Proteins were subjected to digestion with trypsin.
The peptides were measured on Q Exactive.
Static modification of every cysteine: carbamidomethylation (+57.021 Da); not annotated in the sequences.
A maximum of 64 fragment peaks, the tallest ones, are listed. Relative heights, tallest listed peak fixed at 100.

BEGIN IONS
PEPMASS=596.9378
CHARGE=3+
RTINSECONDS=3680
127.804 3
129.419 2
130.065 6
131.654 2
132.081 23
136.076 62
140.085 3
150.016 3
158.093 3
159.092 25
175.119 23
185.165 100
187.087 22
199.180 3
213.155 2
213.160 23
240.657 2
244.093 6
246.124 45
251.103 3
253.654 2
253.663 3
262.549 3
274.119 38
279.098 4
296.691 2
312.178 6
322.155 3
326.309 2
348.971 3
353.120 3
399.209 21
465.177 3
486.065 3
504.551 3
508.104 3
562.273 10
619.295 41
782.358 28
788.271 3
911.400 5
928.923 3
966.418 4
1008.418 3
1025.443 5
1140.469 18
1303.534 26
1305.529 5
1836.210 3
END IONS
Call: LVSWYDNEYGYSHR
Probability: 99%
Modified residues: none | Calculated monoisotopic mass: 1787.7903 Da | Bond coverage: 11 of 13 | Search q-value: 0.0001
Marked peaks: 175.119 y1; 312.178 y2; 399.209 y3; 562.273 y4; 619.295 y5; 782.358 y6; 911.400 y7; 1025.443 y8; 1140.469 y9; 1303.534 y10; 213.160 b2; 158.093 y1-NH3; 1008.418 y8-NH3; 185.165 a2; 244.093 int(NE); 246.124 int(SW-CO); 251.103 int(YS); 274.119 int(SW); 279.098 int(YD); 465.177 int(WYD); 136.076 immonium Y; 159.092 immonium W